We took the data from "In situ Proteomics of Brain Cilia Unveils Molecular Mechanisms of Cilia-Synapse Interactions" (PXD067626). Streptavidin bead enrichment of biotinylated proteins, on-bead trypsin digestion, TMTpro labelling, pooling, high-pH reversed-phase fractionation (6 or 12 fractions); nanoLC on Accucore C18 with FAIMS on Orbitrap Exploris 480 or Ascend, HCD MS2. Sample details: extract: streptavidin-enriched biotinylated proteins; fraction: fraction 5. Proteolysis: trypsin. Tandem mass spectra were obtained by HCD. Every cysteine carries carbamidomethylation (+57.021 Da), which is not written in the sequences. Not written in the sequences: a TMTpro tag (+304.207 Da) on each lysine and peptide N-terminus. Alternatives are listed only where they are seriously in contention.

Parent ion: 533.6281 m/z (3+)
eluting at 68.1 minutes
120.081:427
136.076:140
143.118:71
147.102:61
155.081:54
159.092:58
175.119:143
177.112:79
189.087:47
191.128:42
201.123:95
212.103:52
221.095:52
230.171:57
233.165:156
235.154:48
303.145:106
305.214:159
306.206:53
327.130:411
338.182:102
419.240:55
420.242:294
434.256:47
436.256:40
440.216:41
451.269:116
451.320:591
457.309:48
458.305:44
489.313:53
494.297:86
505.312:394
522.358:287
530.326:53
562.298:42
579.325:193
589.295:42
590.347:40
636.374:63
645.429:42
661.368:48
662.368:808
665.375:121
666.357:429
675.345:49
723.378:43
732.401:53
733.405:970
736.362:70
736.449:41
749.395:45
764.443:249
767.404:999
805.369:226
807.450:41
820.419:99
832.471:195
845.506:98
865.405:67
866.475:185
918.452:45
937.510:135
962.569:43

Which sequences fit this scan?
DLEAVTSQLYR
Assignment confidence: very high, 99%

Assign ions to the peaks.
| m/z | ion |
|---|---|
| 136.076 | Y immonium |
| 175.119 | y1 |
| 189.087 | internal TS |
| 201.123 | internal VT |
| 305.214 | whole tag |
| 338.182 | y2 |
| 420.242 | b1 |
| 451.269 | y3 |
| 562.298 | y4-17 |
| 579.325 | y4 |
| 662.368 | b3 |
| 666.357 | y5 |
| 733.405 | b4 |
| 749.395 | y6-18 |
| 767.404 | y6 |
| 832.471 | b5 |
| 866.475 | y7 |
| 937.510 | y8 |